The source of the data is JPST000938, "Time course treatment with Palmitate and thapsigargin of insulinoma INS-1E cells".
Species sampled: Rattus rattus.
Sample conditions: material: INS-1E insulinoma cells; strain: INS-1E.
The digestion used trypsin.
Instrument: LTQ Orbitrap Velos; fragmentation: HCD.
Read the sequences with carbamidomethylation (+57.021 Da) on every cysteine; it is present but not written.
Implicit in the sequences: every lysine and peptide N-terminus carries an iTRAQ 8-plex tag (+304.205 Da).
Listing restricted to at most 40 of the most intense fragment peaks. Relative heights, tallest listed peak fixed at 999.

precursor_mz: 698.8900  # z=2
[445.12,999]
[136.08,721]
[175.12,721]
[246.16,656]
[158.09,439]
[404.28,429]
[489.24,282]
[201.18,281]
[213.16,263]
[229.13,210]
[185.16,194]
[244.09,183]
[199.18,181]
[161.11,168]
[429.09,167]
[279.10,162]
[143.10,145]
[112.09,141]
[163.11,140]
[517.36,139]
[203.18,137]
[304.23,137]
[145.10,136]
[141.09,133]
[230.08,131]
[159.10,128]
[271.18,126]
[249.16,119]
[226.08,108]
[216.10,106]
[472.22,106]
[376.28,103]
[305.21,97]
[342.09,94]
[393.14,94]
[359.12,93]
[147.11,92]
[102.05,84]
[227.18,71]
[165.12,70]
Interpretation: VLIYDNEAR
Conf.: 99%
Runners-up: none in contention
Modified residues: only the fixed ones
Formula: C55[13C]7H101N16[15N]O19
Theoretical neutral mass: 1395.7665 Da
Mass error: -0.7 ppm
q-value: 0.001
Protein match: Citron rho-interacting kinase (Cit, E9PSL7)
Residues: 1501-1509
Identified fragments: {"102.05": "immonium E", "112.09": "immonium R-NH3", "136.08": "immonium Y", "158.09": "y1-NH3", "175.12": "y1", "199.18": "internal LI-CO", "216.10": "internal NE-CO", "226.08": "internal NE-H2O", "227.18": "internal LI", "229.13": "y2-NH3", "230.08": "internal DN", "244.09": "internal NE", "246.16": "y2", "279.10": "internal YD", "305.21": "whole tag", "359.12": "internal DNE", "376.28": "a1", "393.14": "internal YDN", "404.28": "b1", "472.22": "y4-NH3", "489.24": "y4", "517.36": "b2"}